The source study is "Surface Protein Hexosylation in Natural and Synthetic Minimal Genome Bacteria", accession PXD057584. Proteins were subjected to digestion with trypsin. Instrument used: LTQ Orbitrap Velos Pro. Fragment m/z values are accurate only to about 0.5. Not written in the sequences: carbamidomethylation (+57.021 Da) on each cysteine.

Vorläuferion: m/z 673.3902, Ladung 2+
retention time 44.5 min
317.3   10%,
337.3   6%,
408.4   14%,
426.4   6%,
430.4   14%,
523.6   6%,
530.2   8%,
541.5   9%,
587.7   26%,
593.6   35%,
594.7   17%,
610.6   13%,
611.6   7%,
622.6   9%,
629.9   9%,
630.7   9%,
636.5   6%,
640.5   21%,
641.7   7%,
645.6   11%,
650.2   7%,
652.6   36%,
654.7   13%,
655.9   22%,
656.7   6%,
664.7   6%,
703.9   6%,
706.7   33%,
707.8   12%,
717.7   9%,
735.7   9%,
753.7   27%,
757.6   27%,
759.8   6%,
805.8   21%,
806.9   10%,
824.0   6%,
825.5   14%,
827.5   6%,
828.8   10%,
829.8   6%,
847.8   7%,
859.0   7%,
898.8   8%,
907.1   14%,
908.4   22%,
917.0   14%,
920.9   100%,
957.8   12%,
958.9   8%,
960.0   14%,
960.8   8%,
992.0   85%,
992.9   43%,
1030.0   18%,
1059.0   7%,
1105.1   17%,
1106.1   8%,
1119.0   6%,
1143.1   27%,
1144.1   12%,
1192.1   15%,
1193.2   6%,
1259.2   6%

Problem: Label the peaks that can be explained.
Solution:
y3+: 317.3
y4+: 430.4
y5+: 593.6
y6+: 706.7
y7+: 805.8
y8+: 920.9
y9+: 992.0
y10+: 1105.1
y11+: 1192.1
b5+: 426.4
b6+: 541.5
b7+: 640.5
b8+: 753.7
b10+: 1030.0
b11+: 1143.1
b5-H2O+: 408.4
b6-H2O+: 523.6
b7-H2O+: 622.6
b8-H2O+: 735.7
b9-H2O+: 898.8
precursor-H2O++: 664.7
y5+ iso1: 594.7
b7+ iso1: 641.7
y6+ iso1: 707.8
y7+ iso1: 806.9
y9+ iso1: 992.9
y10+ iso1: 1106.1
b11+ iso1: 1144.1
y11+ iso1: 1193.2

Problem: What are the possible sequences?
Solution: GPSLADVIYLLGK
P(correct): 99%
Other candidates: n/a

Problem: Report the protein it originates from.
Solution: Glutamate--tRNA ligase (gltX, Q6MUA6, Mycoplasma mycoides), residues 459 to 471.

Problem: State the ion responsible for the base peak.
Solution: At m/z 920.9: y8+, corresponding to the last 8 residues (DVIYLLGK), charge 1+.

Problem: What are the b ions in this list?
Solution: b5, b6, b7, b8, b10 and b11.

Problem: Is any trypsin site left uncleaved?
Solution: No site was missed.